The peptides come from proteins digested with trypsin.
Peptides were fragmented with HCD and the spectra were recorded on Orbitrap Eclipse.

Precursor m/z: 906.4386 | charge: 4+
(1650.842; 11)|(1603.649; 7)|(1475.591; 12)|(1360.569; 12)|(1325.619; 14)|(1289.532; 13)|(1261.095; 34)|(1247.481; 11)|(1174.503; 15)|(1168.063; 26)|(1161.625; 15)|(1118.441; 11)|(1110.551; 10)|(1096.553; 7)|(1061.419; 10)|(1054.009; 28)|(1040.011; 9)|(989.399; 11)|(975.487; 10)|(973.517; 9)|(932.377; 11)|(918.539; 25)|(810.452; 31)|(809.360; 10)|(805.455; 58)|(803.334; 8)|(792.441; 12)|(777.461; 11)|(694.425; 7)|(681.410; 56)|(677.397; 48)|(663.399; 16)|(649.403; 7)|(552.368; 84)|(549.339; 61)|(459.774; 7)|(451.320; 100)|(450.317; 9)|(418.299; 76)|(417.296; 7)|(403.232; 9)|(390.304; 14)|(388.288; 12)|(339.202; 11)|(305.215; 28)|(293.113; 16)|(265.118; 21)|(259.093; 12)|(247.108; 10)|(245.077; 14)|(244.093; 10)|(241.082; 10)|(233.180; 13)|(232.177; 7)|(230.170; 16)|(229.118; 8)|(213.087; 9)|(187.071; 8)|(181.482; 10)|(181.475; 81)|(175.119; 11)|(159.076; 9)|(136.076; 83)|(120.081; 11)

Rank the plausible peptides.
(+304.21)-LMQQLQDLEEC(+57.02)REELDADEYEETK(+304.21) (0.99)

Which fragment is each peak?
y1 (451.320); y2 (552.368); imm Y (136.076); b1 (418.299); b2 (549.339); b4 (805.455); y3 (681.410); b3 (677.397); b18 2+ (1261.095); y4 (810.452); whole tag (305.215); b14 2+ (1054.009); b16 2+ (1168.063); b5 (918.539); int. EY-CO (265.118); y3-H2O (663.399); int. EY (293.113); b7 (1161.625); a1 (390.304); b19 2+ (1325.619); int. DE (245.077); y4-H2O (792.441); int. EE (259.093); a4 (777.461); int. QD (244.093); b15 2+ (1110.551); int. EE-H2O (241.082); int. DA-CO (159.076); y5 (973.517); int. DA (187.071); int. DL (229.118); a3 (649.403)

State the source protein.
Protein LZIC (Lzic, Q8K3C3, Mus musculus), residues 23 to 46.

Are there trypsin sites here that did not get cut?
Missed cleavage count: 1; located after R12.